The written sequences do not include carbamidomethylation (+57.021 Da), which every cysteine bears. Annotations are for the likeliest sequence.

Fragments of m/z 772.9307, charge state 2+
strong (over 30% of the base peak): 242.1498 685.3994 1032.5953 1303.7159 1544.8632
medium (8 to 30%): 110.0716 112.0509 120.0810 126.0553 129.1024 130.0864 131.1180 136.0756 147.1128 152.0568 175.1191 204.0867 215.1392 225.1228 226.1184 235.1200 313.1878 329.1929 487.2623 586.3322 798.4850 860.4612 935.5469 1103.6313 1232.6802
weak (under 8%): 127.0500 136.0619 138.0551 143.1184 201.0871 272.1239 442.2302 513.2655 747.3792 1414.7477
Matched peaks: H immonium = 110.0716, y1 = 175.1191, internal AE = 201.0871, b2-17 = 225.1228, internal PH = 235.1200, b2 = 242.1498, internal AEA = 272.1239, b3 = 313.1878, y3 = 329.1929, b4 = 442.2302, y5 = 487.2623, b5 = 513.2655, y6 = 586.3322, y7 = 685.3994, b7 = 747.3792, y8 = 798.4850, b8 = 860.4612, y9 = 935.5469, y10 = 1032.5953, y11 = 1103.6313, y12 = 1232.6802, y13 = 1303.7159, y14-17 = 1414.7477, precursor = 1544.8632
Peptide: LQAEAPHIVVGTPGR - 99%
Modified residues: none
Formula: C68H113N21O20
Calculated monoisotopic mass: 1543.8471 Da
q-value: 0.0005
Order not fixed by the main ion series: L1-Q2, G11-T12, P13-G14

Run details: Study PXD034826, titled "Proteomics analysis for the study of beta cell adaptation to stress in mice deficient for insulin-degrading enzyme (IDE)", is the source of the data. Origin (species): Mus musculus. The sample: strain: NOD; material: pancreatic islets. Peptides were generated by digestion with trypsin. Mass spectrometer: timsTOF. Where isotope peaks gave a fragment's charge, it was converted to its singly charged m/z.